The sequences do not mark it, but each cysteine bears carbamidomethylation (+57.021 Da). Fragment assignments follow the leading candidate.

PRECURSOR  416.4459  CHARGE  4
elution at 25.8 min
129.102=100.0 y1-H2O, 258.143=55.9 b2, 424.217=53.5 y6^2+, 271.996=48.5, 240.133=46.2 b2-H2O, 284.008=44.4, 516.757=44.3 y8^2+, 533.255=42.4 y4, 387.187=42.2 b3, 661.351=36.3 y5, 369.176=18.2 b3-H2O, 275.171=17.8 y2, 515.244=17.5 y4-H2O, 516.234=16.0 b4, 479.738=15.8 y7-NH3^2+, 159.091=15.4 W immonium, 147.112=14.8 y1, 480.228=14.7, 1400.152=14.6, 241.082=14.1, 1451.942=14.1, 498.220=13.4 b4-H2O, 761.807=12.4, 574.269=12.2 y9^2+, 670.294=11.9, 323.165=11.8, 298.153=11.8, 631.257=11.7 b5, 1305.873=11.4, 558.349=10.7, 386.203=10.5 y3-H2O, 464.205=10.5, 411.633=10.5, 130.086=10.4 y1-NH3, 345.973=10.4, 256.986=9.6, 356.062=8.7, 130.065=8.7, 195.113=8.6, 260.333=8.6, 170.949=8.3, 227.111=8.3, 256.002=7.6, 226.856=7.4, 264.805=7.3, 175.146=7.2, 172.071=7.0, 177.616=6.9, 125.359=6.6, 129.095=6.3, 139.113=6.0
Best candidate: KEEEDGQWKEEQK (confidence 0.99)
Modifications: none | Chemical formula: C70H107N19O28 | Precursor mass error: +0.7 ppm | Backbone bonds with an ion: 9 of 12 | Neutral mass: 1661.754 Da | Order taken from the database: K1-E2, G6-Q7

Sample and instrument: Organism: Homo sapiens. Ions fragmented via HCD.